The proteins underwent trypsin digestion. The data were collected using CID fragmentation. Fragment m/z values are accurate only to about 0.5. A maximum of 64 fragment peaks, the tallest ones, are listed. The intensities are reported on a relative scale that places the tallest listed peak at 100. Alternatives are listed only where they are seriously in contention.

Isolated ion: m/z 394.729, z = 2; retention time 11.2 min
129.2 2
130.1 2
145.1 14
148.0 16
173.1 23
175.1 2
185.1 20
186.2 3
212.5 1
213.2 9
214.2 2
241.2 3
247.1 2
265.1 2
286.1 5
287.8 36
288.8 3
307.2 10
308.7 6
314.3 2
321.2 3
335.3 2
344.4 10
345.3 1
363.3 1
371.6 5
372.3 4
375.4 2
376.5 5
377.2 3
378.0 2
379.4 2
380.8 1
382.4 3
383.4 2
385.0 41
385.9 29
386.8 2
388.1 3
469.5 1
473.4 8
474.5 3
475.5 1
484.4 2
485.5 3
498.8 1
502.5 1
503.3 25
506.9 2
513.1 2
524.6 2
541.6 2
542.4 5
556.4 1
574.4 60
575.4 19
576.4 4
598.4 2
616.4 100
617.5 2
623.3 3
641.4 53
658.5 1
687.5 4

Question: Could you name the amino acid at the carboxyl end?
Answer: Residue: glutamate (E).

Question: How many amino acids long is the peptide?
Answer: Number of residues: 7.

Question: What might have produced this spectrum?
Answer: TAIKQVE - 0.99

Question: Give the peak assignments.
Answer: 148.0 = y1 | 247.1 = y2 | 503.3 = y4 | 616.4 = y5 | 308.7 = y5 2+ | 687.5 = y6 | 344.4 = y6 2+ | 173.1 = b2 | 286.1 = b3 | 542.4 = b5 | 641.4 = b6 | 130.1 = y1-H2O | 145.1 = a2 | 617.5 = y5 isotope

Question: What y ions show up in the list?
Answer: y1, y2, y4, y5 and y6.

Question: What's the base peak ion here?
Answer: m/z 616.4: y5, the last 5 residues (IKQVE), charge 1+.

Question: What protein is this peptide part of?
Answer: Small ribosomal subunit protein bS20 (rpsT, P21477), residues 30 to 36.

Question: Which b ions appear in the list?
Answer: b2, b3, b5 and b6.